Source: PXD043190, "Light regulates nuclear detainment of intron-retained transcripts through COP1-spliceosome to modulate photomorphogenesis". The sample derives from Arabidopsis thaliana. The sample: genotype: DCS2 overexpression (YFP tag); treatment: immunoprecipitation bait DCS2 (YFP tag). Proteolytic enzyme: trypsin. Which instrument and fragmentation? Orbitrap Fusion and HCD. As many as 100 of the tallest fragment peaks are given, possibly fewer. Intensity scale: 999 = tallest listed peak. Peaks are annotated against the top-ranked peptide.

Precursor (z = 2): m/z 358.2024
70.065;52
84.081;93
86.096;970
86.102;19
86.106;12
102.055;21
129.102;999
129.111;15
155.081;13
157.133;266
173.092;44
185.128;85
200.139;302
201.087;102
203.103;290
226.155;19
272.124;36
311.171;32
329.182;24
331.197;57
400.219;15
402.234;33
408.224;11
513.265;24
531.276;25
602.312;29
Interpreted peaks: 203.103 y2, 331.197 y3, 402.234 y4, 531.276 y5, 602.312 y6, 185.128 b2, 513.265 y5-18, 157.133 a2, 173.092 internal-AE-28, 200.139 internal-AK, 201.087 internal-AE, 226.155 internal-KP, 272.124 internal-AEA, 311.171 internal-EAK-18, 329.182 internal-EAK, 400.219 internal-AEAK, 70.065 immonium P, 84.081 immonium K-17, 86.096 immonium L/I, 102.055 immonium E
Proposed peptide: LAEAKPS
Confidence: 0.99
PTMs: none
Mass error: -1.3 ppm
Explained intensity: 70%
Cleavages seen: 5 of 6
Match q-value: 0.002
From protein: DEAD-box ATP-dependent RNA helicase 35 (RH35, Q9LU46)
Position in protein: 47-53
Taxon: Arabidopsis thaliana
Measured neutral mass: 714.390 Da
Peptide ends: one end was not made by the enzyme